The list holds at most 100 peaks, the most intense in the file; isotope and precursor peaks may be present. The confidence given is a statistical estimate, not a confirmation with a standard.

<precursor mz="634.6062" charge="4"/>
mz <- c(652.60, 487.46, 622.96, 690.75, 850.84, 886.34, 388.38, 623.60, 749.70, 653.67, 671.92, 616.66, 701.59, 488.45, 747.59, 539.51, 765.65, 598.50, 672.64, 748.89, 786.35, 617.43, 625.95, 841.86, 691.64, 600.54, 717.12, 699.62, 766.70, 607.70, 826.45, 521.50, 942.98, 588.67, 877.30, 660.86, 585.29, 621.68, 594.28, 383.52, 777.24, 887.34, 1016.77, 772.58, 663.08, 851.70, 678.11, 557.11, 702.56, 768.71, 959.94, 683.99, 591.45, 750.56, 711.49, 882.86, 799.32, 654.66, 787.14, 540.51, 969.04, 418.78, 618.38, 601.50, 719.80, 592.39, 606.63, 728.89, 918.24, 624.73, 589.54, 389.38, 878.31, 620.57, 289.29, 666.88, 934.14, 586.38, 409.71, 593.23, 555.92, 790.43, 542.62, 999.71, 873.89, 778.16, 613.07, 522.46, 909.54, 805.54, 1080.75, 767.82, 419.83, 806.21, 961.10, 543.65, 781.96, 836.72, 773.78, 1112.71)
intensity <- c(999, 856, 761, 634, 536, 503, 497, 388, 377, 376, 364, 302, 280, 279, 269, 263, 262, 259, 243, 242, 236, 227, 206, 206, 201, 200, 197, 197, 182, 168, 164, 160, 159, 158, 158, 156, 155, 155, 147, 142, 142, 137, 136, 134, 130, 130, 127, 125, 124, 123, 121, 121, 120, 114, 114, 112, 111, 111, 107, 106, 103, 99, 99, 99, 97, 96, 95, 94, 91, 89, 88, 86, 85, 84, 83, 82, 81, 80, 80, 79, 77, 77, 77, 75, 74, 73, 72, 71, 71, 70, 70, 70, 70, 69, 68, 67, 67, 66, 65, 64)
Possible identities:
* AGSPLLIIAEDIEQEALATLVVNR (99%)
Modified residues: none | Elemental formula: C112H191N29O37 | Theoretical neutral mass: 2534.3956 Da | Error: +0.0 ppm | Share of listed intensity explained: 38% | Backbone bonds with an ion: 13 of 23 | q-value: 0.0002 | Observed mass: 2534.396 Da
Annotated peaks:
b7+: 652.60
y4+: 487.46
y15++: 850.84
y16++: 886.34
y3+: 388.38
b7+ 13C: 653.67
y12++: 671.92
y6+: 701.59
y4+ 13C: 488.45
b8-H2O+: 747.59
b6+: 539.51
b8+: 765.65
y14++: 786.35
y5+: 600.54
y7+: 772.58
y6+ 13C: 702.56
b17++: 882.86
b6+ 13C: 540.51
y5+ 13C: 601.50
b18++: 918.24
y3+ 13C: 389.38
y2+: 289.29
b11+: 1080.75
b9+: 836.72

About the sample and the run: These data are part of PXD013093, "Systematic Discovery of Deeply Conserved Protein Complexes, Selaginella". The origin of the sample is Selaginella moellendorffii. Sample details: run type: fraction series; material: green tissue; extract: native protein extract, size exclusion chromatography; fraction: SEC fraction 23. Enzyme: trypsin. Instrument: Orbitrap Fusion Lumos. Expect fragment mass errors of up to 0.5 m/z.